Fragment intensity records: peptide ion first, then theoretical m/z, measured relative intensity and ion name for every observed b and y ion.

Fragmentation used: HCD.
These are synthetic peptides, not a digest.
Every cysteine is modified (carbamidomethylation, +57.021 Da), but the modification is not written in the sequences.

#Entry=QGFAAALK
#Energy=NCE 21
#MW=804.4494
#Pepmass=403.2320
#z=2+
|m/z|rel_int|assignment|
|-----|-----|-----|
|147.113|529|y_1|
|186.087|78|b_2|
|260.197|247|y_2|
|310.692|232|y_6++|
|331.234|762|y_3|
|333.156|79|b_3|
|339.203|63|y_7++|
|402.271|1000|y_4|
|473.308|788|y_5|
|620.377|225|y_6|
|677.398|184|y_7|

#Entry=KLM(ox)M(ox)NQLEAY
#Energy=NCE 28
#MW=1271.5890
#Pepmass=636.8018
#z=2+
|m/z|rel_int|assignment|
|-----|-----|-----|
|182.081|1000|y_1|
|242.186|37|b_2|
|253.118|760|y_2|
|325.654|68|b_5++|
|382.161|53|y_3|
|389.222|73|b_3|
|389.683|507|b_6++|
|446.225|248|b_7++|
|495.245|15|y_4|
|510.746|212|b_8++|
|536.257|36|b_4|
|546.265|62|b_9++|
|778.359|462|b_6|
|891.443|307|b_7|
|1020.485|513|b_8|
|1091.522|208|b_9|

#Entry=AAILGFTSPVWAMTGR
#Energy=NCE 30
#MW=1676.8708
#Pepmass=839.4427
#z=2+
|m/z|rel_int|assignment|
|-----|-----|-----|
|143.081|49|b_2|
|175.119|51|y_1|
|232.140|29|y_2|
|256.166|709|b_3|
|333.188|61|y_3|
|369.250|40|b_4|
|426.271|35|b_5|
|464.229|37|y_4|
|535.266|110|y_5|
|721.345|238|y_6|
|917.466|792|y_8|
|1004.498|558|y_9|
|1105.546|787|y_10|
|1252.614|389|y_11|
|1309.636|1000|y_12|
|1422.720|234|y_13|

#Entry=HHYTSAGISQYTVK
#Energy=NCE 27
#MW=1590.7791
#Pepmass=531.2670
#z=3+
|m/z|rel_int|assignment|
|-----|-----|-----|
|147.113|43|y_1|
|219.598|3|b_3++|
|246.181|33|y_2|
|270.122|41|b_4++|
|275.125|115|b_2|
|313.638|57|b_5++|
|319.679|8|y_5++|
|347.229|60|y_3|
|349.156|51|b_6++|
|363.195|87|y_6++|
|377.667|218|b_7++|
|419.737|35|y_7++|
|434.209|46|b_8++|
|438.188|42|b_3|
|448.248|8|y_8++|
|477.725|37|b_9++|
|483.766|9|y_9++|
|510.292|157|y_4|
|527.282|2|y_10++|
|539.236|36|b_4|
|541.754|9|b_10++|
|623.286|10|b_11++|
|626.268|77|b_5|
|638.351|119|y_5|
|673.810|6|b_12++|
|697.305|84|b_6|
|723.344|2|b_13++|
|725.383|1000|y_6|
|754.327|621|b_7|
|838.467|76|y_7|
|867.411|68|b_8|
|895.488|207|y_8|
|954.443|5|b_9|
|966.525|39|y_9|
|1053.557|17|y_10|
|1082.501|5|b_10|

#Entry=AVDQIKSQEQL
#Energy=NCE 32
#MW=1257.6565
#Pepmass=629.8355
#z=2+
|m/z|rel_int|assignment|
|-----|-----|-----|
|132.102|192|y_1|
|171.113|1000|b_2|
|260.160|210|y_2|
|286.140|327|b_3|
|389.203|50|y_3|
|414.198|486|b_4|
|435.738|24|b_8++|
|500.259|80|b_9++|
|517.262|15|y_4|
|527.282|289|b_5|
|604.294|50|y_5|
|655.377|33|b_6|
|732.389|701|y_6|
|742.409|111|b_7|
|845.473|320|y_7|
|870.468|189|b_8|
|973.531|89|y_8|
|999.511|386|b_9|
|1088.558|425|y_9|
|1127.569|45|b_10|
|1187.627|10|y_10|

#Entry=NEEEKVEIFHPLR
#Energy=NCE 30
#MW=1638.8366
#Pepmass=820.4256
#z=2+
|m/z|rel_int|assignment|
|-----|-----|-----|
|175.119|234|y_1|
|244.093|431|b_2|
|373.135|253|b_3|
|385.256|598|y_3|
|502.178|141|b_4|
|522.315|349|y_4|
|569.840|123|y_9++|
|634.362|227|y_10++|
|669.383|479|y_5|
|698.883|84|y_11++|
|729.341|338|b_6|
|782.467|359|y_6|
|858.384|92|b_7|
|911.510|812|y_7|
|1010.578|1000|y_8|
|1138.673|368|y_9|
|1255.595|124|b_10|
|1267.716|309|y_10|
|1396.758|95|y_11|

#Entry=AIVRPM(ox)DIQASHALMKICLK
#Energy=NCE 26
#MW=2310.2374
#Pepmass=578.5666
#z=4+
|m/z|rel_int|assignment|
|-----|-----|-----|
|147.113|30|y_1|
|185.128|105|b_2|
|220.653|7|b_4++|
|260.197|14|y_2|
|284.197|12|b_3|
|400.210|9|b_7++|
|420.228|9|y_3|
|440.298|17|b_4|
|456.752|18|b_8++|
|504.951|14|y_13+++|
|533.312|12|y_4|
|557.317|18|y_9++|
|600.833|48|y_10++|
|624.656|18|y_16+++|
|636.352|102|y_11++|
|668.346|18|b_12++|
|676.690|75|y_17+++|
|700.381|175|y_12++|
|709.713|1000|y_18+++|
|747.407|57|y_19+++|
|756.923|18|y_13++|
|760.406|18|b_14++|
|792.447|15|y_6|
|799.413|49|b_7|
|814.437|12|y_14++|
|912.497|15|b_8|
|936.481|15|y_16++|
|976.568|11|y_8|

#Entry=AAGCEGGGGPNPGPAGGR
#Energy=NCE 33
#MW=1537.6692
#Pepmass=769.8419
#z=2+
|m/z|rel_int|assignment|
|-----|-----|-----|
|143.081|46|b_2|
|175.119|39|y_1|
|200.103|30|b_3|
|232.140|46|y_2|
|289.162|136|y_3|
|360.134|62|b_4|
|360.199|25|y_4|
|411.714|12|y_9++|
|457.252|237|y_5|
|468.736|5|y_11++|
|489.176|37|b_5|
|497.247|7|y_12++|
|514.273|122|y_6|
|525.757|16|y_13++|
|546.198|17|b_6|
|590.279|14|y_14++|
|603.219|20|b_7|
|611.326|1000|y_7|
|660.241|30|b_8|
|670.294|28|y_15++|
|698.805|38|y_16++|
|717.262|34|b_9|
|725.369|37|y_8|
|734.323|9|y_17++|
|814.315|7|b_10|
|822.422|233|y_9|
|879.443|169|y_10|
|928.358|81|b_11|
|936.465|174|y_11|
|993.486|189|y_12|
|1050.508|478|y_13|
|1082.432|22|b_13|
|1179.550|194|y_14|
|1250.522|7|b_15|
|1339.581|7|y_15|
|1396.602|24|y_16|

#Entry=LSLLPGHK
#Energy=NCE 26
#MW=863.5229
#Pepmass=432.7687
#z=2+
|m/z|rel_int|assignment|
|-----|-----|-----|
|147.113|24|y_1|
|201.123|283|b_2|
|219.627|26|y_4++|
|276.169|7|y_5++|
|284.172|65|y_2|
|314.207|139|b_3|
|332.711|41|y_6++|
|341.193|21|y_3|
|376.227|88|y_7++|
|427.292|29|b_4|
|438.246|1000|y_4|
|551.330|301|y_5|
|664.414|448|y_6|
|718.425|6|b_7|
|751.446|563|y_7|

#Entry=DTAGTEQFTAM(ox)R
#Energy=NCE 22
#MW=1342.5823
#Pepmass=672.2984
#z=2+
|m/z|rel_int|assignment|
|-----|-----|-----|
|175.119|165|y_1|
|217.082|219|b_2|
|288.119|107|b_3|
|322.154|154|y_2|
|345.140|254|b_4|
|393.191|350|y_3|
|446.188|264|b_5|
|494.239|596|y_4|
|500.232|112|y_8++|
|528.743|214|y_9++|
|564.261|1000|y_10++|
|575.231|139|b_6|
|614.785|112|y_11++|
|641.308|801|y_5|
|703.289|157|b_7|
|769.366|769|y_6|
|850.358|171|b_8|
|898.409|854|y_7|
|951.405|58|b_9|
|999.456|420|y_8|
|1056.478|916|y_9|
|1127.515|312|y_10|
|1169.478|59|b_11|

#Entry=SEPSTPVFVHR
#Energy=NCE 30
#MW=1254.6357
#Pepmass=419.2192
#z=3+
|m/z|rel_int|assignment|
|-----|-----|-----|
|156.593|15|y_2++|
|175.119|204|y_1|
|206.127|20|y_3++|
|217.082|384|b_2|
|279.661|100|y_4++|
|312.178|275|y_2|
|377.722|417|y_6++|
|411.246|315|y_3|
|428.245|159|y_7++|
|471.761|17|y_8++|
|520.288|87|y_9++|
|558.315|683|y_4|
|657.383|174|y_5|
|754.436|1000|y_6|
|855.484|167|y_7|
|942.516|255|y_8|